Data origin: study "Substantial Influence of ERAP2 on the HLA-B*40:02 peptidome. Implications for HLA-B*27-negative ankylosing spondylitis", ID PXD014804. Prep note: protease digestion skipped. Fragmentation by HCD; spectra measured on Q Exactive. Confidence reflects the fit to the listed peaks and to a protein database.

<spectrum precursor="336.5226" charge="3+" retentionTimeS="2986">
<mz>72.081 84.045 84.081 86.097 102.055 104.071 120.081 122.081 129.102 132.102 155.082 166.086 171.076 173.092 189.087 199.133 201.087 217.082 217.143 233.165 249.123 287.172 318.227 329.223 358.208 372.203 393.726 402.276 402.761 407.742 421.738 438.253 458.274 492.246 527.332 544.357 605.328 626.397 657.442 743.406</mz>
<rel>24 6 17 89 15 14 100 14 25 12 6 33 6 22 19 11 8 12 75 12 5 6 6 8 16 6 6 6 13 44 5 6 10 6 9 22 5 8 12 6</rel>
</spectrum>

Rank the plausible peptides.
SEKRELVF
Confidence in the match: 0.90

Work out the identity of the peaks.
imm F (120.08), imm L/I (86.10), y1 (166.09), imm V (72.08), b3^2 (173.09), a2 (189.09), imm K-NH3 (84.08), imm E (102.06), b2 (217.08), internal KREL (527.33), b6 (743.41), b6^2 (372.20), imm E-H2O (84.05), b7^2 (421.74)

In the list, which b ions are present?
b2, b3, b6 and b7.

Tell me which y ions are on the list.
y1.

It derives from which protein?
Eukaryotic translation initiation factor 1A, Y-chromosomal (EIF1AY, O14602), residues 21 to 28; number of other genes with the same peptide: 1.

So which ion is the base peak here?
m/z: 120.081 | Ion: imm F | Description: the immonium ion of phenylalanine